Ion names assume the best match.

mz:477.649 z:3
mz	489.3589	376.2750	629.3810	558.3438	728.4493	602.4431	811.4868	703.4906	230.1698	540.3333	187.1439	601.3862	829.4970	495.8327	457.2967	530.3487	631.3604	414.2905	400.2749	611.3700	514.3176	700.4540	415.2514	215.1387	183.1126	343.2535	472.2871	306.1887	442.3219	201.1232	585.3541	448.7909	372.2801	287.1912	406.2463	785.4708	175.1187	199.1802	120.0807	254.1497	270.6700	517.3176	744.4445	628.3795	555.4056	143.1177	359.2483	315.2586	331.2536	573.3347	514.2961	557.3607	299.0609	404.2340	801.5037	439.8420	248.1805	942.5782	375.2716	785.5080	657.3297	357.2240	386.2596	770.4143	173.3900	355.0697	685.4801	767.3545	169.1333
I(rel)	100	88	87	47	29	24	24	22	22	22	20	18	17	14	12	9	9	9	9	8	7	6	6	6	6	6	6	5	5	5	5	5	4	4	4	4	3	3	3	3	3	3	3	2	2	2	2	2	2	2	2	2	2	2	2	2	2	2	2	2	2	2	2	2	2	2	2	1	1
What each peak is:
376.2750 → y1
489.3589 → y2
602.4431 → y3
703.4906 → y4
287.1912 → b1
400.2749 → b2
457.2967 → b3
558.3438 → b4
629.3810 → b5
728.4493 → b6
829.4970 → b7
942.5782 → b8
359.2483 → y1-NH3
685.4801 → y4-H2O
540.3333 → b4-H2O
611.3700 → b5-H2O
811.4868 → b7-H2O
372.2801 → a2
530.3487 → a4
601.3862 → a5
700.4540 → a6
801.5037 → a7
183.1126 → VT-H2O internal
187.1439 → TL-CO internal
201.1232 → VT internal
215.1387 → TL internal
230.1698 → intact tag
Candidate sequences:
1. [TMT6plex]-GIGTAVTLIK[TMT6plex] 99%
Theoretical neutral mass: 1429.9274 Da; Matched intensity: 80%; Bonds covered: 9 of 9; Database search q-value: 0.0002; Precursor neutral mass: 1429.925 Da; Order not fixed by the main ion series: none

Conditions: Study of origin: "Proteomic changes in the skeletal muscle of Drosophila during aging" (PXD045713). Sampled organism(s): Drosophila melanogaster. Sample details: run type: fraction series; strain: w1118; material: thorax (skeletal muscle), male; mixed conditions: age 1 week and 8 weeks; fraction: 10. The digest was prepared with trypsin. Note that the data were acquired on Orbitrap Fusion with HCD fragmentation.